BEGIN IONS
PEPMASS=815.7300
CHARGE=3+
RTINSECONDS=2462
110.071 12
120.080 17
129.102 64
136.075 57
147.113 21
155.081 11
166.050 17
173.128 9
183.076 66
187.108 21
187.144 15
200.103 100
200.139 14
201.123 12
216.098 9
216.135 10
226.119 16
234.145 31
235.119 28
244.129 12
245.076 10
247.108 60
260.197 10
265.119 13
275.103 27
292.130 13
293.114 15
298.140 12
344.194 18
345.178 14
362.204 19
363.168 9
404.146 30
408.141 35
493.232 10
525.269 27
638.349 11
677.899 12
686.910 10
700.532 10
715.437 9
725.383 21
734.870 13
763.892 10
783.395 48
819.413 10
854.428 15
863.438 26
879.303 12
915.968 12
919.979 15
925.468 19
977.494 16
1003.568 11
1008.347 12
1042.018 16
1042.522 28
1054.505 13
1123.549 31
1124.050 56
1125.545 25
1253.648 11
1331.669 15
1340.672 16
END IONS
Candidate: AQYEDIAQK[+58.0055]SKAEAESLYQSK
Confidence in the match: 75%
Other candidates: none close
Observed mass: 2444.168 Da
Annotated peaks:
| m/z | ion |
|---|---|
| 147.11 | y(1) |
| 234.15 | y(2) |
| 362.20 | y(3) |
| 525.27 | y(4) |
| 638.35 | y(5) |
| 725.38 | y(6) |
| 854.43 | y(7) |
| 925.47 | y(8) |
| 1054.51 | y(9) |
| 1125.55 | y(10) |
| 1253.65 | y(11) |
| 1340.67 | y(12) |
| 763.89 | y(13)++ |
| 863.44 | y(15)++ |
| 919.98 | y(16)++ |
| 977.49 | y(17)++ |
| 1042.02 | y(18)++ |
| 1123.55 | y(19)++ |
| 200.10 | b(2) |
| 363.17 | b(3) |
| 129.10 | y(1)-H2O |
| 216.14 | y(2)-H2O |
| 344.19 | y(3)-H2O |
| 345.18 | y(3)-NH3 |
| 819.41 | y(14)-NH3++ |
| 183.08 | b(2)-NH3 |
| 173.13 | int. SL-CO |
| 200.14 | int. KA |
| 201.12 | int. SL |
| 216.10 | int. QS |
| 245.08 | int. ED |
| 265.12 | int. YE-CO |
| 275.10 | int. YE-H2O |
| 292.13 | int. QY |
| 293.11 | int. YE |
| 408.14 | int. YED |
| 493.23 | int. ESLY |
| 136.08 | imm. Y |
| 1042.52 | y(18)++ M+1 |
| 1124.05 | y(19)++ M+1 |

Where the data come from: The sample under study is from Mus musculus. Recorded for this sample: material: keratinocytes; genotype: Cre-inducible TurboID-MAP3K1 transgenic. The peptides come from proteins digested with trypsin. The spectra come from Orbitrap Eclipse, and fragmentation was by HCD.